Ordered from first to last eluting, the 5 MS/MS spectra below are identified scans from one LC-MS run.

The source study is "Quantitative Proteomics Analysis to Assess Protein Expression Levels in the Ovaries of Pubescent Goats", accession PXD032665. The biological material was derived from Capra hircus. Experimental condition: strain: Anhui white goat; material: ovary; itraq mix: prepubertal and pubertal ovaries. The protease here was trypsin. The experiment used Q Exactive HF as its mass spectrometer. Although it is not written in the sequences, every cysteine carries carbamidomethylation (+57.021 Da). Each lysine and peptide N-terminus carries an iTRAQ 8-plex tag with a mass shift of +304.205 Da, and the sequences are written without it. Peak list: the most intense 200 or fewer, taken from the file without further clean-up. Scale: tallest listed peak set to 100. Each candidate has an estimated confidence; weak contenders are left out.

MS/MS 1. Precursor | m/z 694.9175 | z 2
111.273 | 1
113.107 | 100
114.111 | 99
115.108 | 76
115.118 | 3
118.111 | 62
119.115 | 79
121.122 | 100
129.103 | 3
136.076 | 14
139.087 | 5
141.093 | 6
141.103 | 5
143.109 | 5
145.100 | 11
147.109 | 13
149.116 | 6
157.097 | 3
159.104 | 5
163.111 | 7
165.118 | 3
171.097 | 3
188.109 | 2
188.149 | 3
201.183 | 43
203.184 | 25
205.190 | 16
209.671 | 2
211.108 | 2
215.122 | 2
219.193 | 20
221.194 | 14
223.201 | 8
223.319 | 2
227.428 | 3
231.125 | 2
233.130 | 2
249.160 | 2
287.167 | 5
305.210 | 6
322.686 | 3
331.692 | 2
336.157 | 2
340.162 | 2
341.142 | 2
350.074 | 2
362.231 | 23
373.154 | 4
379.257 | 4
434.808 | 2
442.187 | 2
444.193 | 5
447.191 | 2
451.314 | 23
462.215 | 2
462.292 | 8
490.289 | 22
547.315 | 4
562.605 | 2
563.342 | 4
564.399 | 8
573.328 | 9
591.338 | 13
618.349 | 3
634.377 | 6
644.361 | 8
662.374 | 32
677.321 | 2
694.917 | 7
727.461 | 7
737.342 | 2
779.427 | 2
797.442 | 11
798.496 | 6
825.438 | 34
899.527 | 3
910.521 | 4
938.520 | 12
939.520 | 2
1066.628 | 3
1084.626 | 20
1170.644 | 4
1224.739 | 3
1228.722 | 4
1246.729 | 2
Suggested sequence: GQTAYIK (99%)
Intensity explained: 71% | Backbone bonds with an ion: 6 of 6 | Observed mass: 1387.820 Da
Interpreted peaks:
451.31: y1 +K
564.40: y2 +I
727.46: y3 +Y
798.50: y4 +A
362.23: b1 +G
490.29: b2 +Q
591.34: b3 +T
662.37: b4 +A
825.44: b5 +Y
938.52: b6 +I
573.33: b3-H2O
644.36: b4-H2O
462.29: a2
563.34: a3
634.38: a4
797.44: a5
910.52: a6
694.92: prec^2
136.08: immonium Y
305.21: tag ion
113.11: reporter ion
114.11: reporter ion
115.11: reporter ion
115.12: reporter ion
118.11: reporter ion
119.12: reporter ion
121.12: reporter ion
939.52: b6 isotope

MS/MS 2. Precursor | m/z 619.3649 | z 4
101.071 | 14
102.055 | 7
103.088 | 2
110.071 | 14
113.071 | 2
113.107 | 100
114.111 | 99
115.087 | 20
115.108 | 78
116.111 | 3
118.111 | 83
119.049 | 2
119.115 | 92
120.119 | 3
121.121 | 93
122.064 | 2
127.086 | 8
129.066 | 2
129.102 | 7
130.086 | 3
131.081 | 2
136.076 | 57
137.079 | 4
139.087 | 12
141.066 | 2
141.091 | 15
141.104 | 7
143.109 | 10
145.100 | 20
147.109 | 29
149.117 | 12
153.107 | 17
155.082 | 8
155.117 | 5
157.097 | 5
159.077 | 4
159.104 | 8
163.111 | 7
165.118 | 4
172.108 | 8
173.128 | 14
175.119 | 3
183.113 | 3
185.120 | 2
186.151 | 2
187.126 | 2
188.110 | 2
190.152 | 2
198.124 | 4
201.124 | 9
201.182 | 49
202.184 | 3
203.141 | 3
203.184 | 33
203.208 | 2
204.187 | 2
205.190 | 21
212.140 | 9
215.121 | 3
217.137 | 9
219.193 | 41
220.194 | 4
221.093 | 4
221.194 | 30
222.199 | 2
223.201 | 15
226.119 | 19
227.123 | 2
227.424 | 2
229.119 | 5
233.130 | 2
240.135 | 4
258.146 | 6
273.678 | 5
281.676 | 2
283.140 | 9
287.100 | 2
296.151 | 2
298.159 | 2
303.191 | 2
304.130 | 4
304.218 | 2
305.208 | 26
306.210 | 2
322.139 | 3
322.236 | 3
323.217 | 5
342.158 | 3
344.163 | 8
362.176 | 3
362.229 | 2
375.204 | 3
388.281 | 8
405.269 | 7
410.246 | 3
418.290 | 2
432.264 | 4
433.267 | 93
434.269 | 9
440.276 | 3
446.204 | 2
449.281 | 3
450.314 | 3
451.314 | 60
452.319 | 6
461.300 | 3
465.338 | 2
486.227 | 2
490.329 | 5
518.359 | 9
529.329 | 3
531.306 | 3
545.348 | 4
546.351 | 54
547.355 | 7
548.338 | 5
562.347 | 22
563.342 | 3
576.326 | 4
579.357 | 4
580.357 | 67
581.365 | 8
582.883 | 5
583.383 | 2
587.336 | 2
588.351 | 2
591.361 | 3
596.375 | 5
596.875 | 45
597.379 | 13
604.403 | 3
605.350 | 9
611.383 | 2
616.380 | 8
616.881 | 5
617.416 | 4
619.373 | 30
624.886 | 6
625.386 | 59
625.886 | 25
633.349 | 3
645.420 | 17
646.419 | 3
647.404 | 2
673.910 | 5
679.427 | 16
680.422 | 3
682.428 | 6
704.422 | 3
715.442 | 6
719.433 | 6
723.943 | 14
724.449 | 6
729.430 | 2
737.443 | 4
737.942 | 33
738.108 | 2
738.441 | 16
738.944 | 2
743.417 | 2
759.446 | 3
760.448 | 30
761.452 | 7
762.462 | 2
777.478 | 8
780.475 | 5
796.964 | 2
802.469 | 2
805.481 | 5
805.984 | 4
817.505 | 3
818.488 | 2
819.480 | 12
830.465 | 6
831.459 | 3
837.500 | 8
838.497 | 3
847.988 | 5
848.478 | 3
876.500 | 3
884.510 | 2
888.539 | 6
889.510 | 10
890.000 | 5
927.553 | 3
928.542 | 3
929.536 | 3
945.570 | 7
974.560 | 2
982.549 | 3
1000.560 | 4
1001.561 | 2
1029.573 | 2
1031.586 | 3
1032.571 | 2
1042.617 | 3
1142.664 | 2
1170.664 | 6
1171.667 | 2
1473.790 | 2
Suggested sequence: QLVDKGPQYGTVEK (99%)
Intensity explained: 67% | Backbone bonds with an ion: 13 of 13 | Observed mass: 2473.430 Da
Interpreted peaks:
451.31: y1 +K
580.36: y2 +E
679.43: y3 +V
780.48: y4 +T
837.50: y5 +G
1000.56: y6 +Y
433.27: b1 +Q
546.35: b2 +L
645.42: b3 +V
760.45: b4 +D
596.88: b5^2 +K
625.39: b6^2 +G
673.91: b7^2 +P
737.94: b8^2 +Q
819.48: b9^2 +Y
847.99: b10^2 +G
562.35: y2-H2O
563.34: y2-NH3
281.68: y2-H2O^2
762.46: y4-H2O
410.25: y5-H2O^2
982.55: y6-H2O
529.33: b2-NH3
743.42: b4-NH3
616.38: b6-H2O^2
729.43: b8-NH3^2
889.51: b11-H2O^2
890.00: b11-NH3^2
405.27: a1
518.36: a2
617.42: a3
127.09: internal GP-CO
131.08: internal GT-CO
141.07: internal GT-H2O
155.08: internal GP
159.08: internal GT
173.13: internal TV-CO
183.11: internal TV-H2O
198.12: internal PQ-CO
201.12: internal TV
221.09: internal YG
226.12: internal PQ
229.12: internal VE
240.14: internal GTV-H2O
258.15: internal GTV
283.14: internal GPQ
304.13: internal YGT-H2O
322.14: internal YGT
446.20: internal GPQY
490.33: internal KG
605.35: internal DKG
647.40: internal VDK
704.42: internal VDKG
715.44: internal KGPQ
101.07: immonium Q
102.06: immonium E
136.08: immonium Y
305.21: tag ion
113.11: reporter ion
114.11: reporter ion
115.11: reporter ion
116.11: reporter ion
118.11: reporter ion
119.12: reporter ion
120.12: reporter ion
121.12: reporter ion
137.08: immonium Y isotope
227.12: internal PQ isotope
306.21: tag ion isotope
434.27: b1 isotope
452.32: y1 isotope
547.36: b2 isotope
581.37: y2 isotope
597.38: b5^2 isotope
616.88: b6-H2O^2 isotope
625.89: b6^2 isotope
646.42: b3 isotope
738.44: b8^2 isotope
738.94: b8^2 2nd isotope
761.45: b4 isotope
838.50: y5 isotope
1001.56: y6 isotope

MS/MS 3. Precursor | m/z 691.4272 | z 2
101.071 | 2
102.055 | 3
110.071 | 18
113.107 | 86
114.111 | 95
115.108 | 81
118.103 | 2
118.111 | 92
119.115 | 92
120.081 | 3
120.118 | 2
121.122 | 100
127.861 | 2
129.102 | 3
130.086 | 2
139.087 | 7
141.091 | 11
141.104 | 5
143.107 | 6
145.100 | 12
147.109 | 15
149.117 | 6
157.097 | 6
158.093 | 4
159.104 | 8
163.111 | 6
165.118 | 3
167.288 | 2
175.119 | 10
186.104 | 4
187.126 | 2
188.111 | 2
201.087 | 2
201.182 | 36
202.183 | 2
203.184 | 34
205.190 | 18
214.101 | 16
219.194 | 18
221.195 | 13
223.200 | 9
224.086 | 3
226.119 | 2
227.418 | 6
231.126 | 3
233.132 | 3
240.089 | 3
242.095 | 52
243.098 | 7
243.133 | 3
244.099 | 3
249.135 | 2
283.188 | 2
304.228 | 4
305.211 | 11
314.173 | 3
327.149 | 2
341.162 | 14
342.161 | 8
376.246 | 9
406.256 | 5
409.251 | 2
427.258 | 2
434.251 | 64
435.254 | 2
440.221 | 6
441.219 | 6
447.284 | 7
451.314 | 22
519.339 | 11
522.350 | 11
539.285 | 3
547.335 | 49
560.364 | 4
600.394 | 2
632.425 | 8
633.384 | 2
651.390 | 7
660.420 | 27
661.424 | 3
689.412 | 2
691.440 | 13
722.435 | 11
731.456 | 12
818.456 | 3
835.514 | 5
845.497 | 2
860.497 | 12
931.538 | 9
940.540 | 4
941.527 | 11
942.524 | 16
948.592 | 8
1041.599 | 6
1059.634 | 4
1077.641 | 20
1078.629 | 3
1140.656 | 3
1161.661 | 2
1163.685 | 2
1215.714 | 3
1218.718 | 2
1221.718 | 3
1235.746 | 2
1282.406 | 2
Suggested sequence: ELIAEAK (90%) / ELLAEAK (10%)
Intensity explained: 60% | Backbone bonds with an ion: 6 of 6 | Observed mass: 1380.840 Da
Interpreted peaks (top candidate):
451.31: y1 +K
522.35: y2 +A
651.39: y3 +E
722.44: y4 +A
835.51: y5 +I
948.59: y6 +L
434.25: b1 +E
547.34: b2 +L
660.42: b3 +I
731.46: b4 +A
860.50: b5 +E
931.54: b6 +A
633.38: y3-H2O
409.25: y5-H2O^2
406.26: a1
519.34: a2
632.43: a3
102.06: immonium E
305.21: tag ion
113.11: reporter ion
114.11: reporter ion
115.11: reporter ion
118.10: reporter ion
118.11: reporter ion
119.12: reporter ion
120.12: reporter ion
121.12: reporter ion
435.25: b1 isotope
661.42: b3 isotope

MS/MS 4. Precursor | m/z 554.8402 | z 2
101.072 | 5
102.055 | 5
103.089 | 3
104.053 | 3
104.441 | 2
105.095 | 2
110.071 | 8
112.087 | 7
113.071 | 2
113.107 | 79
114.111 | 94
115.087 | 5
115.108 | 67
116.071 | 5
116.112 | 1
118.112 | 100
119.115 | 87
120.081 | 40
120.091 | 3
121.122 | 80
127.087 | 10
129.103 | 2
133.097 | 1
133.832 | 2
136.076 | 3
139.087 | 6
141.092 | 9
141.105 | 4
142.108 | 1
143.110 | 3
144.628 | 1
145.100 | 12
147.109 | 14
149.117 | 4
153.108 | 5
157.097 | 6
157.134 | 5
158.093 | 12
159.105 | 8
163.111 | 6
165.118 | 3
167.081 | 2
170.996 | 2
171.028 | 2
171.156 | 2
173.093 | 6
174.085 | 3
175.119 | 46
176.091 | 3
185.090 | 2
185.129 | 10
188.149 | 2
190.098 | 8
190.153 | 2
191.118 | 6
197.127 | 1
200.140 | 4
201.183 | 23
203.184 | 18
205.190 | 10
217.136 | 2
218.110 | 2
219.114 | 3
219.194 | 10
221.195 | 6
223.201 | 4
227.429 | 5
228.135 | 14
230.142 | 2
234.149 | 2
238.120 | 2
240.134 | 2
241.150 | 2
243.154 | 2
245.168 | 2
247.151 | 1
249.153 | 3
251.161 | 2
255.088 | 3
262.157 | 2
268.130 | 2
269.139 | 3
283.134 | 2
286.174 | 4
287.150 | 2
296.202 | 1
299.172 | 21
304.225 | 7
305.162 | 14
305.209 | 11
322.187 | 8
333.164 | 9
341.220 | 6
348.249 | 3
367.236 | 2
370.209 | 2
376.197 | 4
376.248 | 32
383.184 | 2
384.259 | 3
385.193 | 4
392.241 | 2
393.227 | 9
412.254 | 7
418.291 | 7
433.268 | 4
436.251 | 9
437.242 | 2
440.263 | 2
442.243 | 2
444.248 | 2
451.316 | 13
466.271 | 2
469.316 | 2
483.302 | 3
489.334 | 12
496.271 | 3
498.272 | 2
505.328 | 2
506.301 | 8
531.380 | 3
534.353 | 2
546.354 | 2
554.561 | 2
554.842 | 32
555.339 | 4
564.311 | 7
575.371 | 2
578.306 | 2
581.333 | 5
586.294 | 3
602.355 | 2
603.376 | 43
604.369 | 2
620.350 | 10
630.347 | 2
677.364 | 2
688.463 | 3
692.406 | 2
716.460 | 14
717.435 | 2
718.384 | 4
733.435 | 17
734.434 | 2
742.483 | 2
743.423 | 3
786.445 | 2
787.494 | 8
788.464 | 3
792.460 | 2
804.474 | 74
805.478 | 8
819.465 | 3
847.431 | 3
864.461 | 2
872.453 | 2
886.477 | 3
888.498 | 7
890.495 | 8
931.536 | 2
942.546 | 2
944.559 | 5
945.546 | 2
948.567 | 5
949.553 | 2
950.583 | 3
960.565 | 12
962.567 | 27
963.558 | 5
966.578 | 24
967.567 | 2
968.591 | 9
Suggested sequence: ALNLAFR (98%)
Intensity explained: 52% | Backbone bonds with an ion: 6 of 6 | Observed mass: 1107.666 Da
Interpreted peaks:
175.12: y1 +R
322.19: y2 +F
393.23: y3 +A
620.35: y5 +NL
733.44: y6 +L
376.25: b1 +A
489.33: b2 +L
603.38: b3 +N
716.46: b4 +L
787.49: b5 +A
158.09: y1-NH3
305.16: y2-NH3
376.20: y3-NH3
688.46: a4
554.84: prec^2
299.17: internal NLA
341.22: internal LNL
412.25: internal LNLA
112.09: immonium R-NH3
113.11: reporter ion
114.11: reporter ion
115.11: reporter ion
116.11: reporter ion
118.11: reporter ion
119.12: reporter ion
121.12: reporter ion
555.34: prec^2 isotope
734.43: y6 isotope

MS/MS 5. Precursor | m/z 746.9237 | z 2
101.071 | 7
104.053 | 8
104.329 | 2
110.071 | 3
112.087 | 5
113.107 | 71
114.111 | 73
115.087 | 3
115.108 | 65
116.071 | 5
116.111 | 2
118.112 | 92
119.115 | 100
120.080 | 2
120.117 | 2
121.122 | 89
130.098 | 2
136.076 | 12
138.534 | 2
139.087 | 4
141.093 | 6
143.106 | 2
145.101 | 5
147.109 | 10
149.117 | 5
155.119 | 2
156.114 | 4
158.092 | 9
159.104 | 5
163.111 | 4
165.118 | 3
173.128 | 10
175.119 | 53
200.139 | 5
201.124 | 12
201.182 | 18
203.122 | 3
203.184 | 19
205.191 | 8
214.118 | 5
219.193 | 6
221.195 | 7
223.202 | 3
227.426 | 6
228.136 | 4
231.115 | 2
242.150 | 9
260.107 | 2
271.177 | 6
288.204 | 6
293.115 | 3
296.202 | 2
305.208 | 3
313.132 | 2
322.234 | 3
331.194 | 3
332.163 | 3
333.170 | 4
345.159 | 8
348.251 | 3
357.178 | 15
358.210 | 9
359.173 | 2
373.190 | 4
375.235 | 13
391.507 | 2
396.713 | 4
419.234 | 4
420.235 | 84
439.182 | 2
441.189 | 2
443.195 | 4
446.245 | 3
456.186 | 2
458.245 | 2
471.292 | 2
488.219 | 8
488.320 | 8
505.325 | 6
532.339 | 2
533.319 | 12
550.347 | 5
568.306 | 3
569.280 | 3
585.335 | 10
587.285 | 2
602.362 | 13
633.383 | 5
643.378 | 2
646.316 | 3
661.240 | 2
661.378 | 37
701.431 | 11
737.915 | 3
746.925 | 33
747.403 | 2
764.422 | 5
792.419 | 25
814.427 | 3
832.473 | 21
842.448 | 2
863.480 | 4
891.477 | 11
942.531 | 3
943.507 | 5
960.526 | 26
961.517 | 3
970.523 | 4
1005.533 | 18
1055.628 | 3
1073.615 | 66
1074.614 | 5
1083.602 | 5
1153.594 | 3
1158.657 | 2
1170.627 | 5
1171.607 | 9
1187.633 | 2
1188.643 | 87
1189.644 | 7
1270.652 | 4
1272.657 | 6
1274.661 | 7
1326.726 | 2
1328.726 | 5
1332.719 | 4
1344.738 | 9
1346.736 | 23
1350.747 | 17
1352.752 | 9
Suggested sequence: DLQMVNISLR (99%)
Intensity explained: 76% | Backbone bonds with an ion: 9 of 9 | Observed mass: 1491.833 Da
Interpreted peaks:
175.12: y1 +R
288.20: y2 +L
375.24: y3 +S
488.32: y4 +I
602.36: y5 +N
701.43: y6 +V
832.47: y7 +M
960.53: y8 +Q
1073.62: y9 +L
420.24: b1 +D
533.32: b2 +L
661.38: b3 +Q
792.42: b4 +M
891.48: b5 +V
1005.53: b6 +N
158.09: y1-NH3
271.18: y2-NH3
358.21: y3-NH3
471.29: y4-NH3
585.34: y5-NH3
942.53: y8-H2O
943.51: y8-NH3
643.38: b3-H2O
1187.63: b8-H2O
1188.64: b8-NH3
505.33: a2
633.38: a3
764.42: a4
737.92: prec-H2O^2
746.93: prec^2
173.13: internal IS-CO
200.14: internal NI-CO
201.12: internal IS
203.12: internal MV-CO
214.12: internal VN
228.14: internal NI
231.12: internal MV
242.15: internal LQ
260.11: internal QM
345.16: internal MVN
359.17: internal QMV
373.19: internal LQM
458.25: internal MVNI
101.07: immonium Q
104.05: immonium M
112.09: immonium R-NH3
113.11: reporter ion
114.11: reporter ion
115.11: reporter ion
116.11: reporter ion
118.11: reporter ion
119.12: reporter ion
120.12: reporter ion
121.12: reporter ion
1074.61: y9 isotope
1189.64: b8-NH3 isotope